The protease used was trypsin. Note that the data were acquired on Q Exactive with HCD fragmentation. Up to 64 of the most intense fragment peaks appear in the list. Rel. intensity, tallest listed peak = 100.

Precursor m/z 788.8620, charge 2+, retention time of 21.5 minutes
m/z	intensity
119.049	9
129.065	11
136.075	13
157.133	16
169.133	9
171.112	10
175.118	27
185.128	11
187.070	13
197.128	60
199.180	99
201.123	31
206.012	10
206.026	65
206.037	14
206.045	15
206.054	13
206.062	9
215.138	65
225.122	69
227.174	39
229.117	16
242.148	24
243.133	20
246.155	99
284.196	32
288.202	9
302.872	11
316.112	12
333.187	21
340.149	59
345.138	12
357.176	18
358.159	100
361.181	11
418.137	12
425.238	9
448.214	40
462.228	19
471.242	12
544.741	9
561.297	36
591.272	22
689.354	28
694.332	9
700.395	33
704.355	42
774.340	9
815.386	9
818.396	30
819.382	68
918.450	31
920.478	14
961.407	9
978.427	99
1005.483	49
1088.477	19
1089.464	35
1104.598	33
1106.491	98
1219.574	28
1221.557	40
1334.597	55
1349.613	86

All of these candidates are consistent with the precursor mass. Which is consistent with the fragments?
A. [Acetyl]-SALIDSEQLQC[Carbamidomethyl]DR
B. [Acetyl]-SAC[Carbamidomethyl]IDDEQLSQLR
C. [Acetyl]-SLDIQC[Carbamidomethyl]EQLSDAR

[Acetyl]-SLDIQC[Carbamidomethyl]EQLSDAR, option C.

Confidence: 0.99
Interpreted peaks: b(3) = 358.159 | y(8) = 978.427 | y(2) = 246.155 | y(9) = 1106.491 | b(2)-18 = 225.122 | a(2) = 215.138 | b(3)-18 = 340.149 | y(11) = 1334.597 | y(4) = 448.214 | y(5) = 561.297 | y(9)-17 = 1089.464 | internal-LS = 201.123 | y(7) = 818.396 | y(10) = 1219.574 | y(6) = 689.354 | y(1) = 175.118 | internal-IQ = 242.148 | b(2) = 243.133 | y(9)-18 = 1088.477 | internal-DIQ = 357.176 | internal-LD = 229.117 | internal-DA = 187.070 | b(4) = 471.242 | internal-QC[Carbamidomethyl]E = 418.137 | y(3) = 361.181 | y(8)-17 = 961.407 | y(9)-18^2 = 544.741
Likely interfering peptide: ILGADTSVDLEETGR, charge 2, m/z 788.39; its peaks: b(2) = 227.174 | b(3) = 284.196 | y(3) = 333.187 | y(4) = 462.228 | y(5) = 591.272 | y(6) = 704.355 | y(7) = 819.382 | y(8) = 918.450 | y(9) = 1005.483 | y(11) = 1221.557 | y(13) = 1349.613